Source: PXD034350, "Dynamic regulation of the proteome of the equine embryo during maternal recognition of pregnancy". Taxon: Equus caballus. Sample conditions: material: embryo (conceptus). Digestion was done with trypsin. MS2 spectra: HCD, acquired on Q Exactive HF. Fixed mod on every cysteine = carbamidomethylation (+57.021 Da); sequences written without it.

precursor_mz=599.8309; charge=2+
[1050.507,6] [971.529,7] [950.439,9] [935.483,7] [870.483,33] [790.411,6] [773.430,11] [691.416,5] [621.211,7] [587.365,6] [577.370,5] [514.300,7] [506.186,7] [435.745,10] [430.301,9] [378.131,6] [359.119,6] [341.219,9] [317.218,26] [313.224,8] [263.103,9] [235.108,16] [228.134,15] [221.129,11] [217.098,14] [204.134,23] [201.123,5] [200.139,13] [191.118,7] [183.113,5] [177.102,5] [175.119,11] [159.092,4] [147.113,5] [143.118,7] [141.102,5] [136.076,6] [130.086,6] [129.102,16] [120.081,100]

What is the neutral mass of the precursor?
From (m/z − 1.00728) × 2 we get 1197.647 Da.

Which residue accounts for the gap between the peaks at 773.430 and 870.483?
Spacing 97.053 -> proline (P), residue mass 97.053.

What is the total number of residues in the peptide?
Its length is 10 residues.

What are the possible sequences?
1. LNTPGELWIR, probability 99%

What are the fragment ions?
y(1) 175.119
y(4) 587.365
y(6) 773.430
y(7) 870.483
y(7) 2+ 435.745
y(8) 971.529
b(2) 228.134
a(2) 200.139
immonium W 159.092

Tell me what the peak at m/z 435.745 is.
Peak at m/z 435.745, assigned y(7) 2+: the last 7 residues (PGELWIR), charge 2+.

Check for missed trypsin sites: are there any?
Missed sites: 0.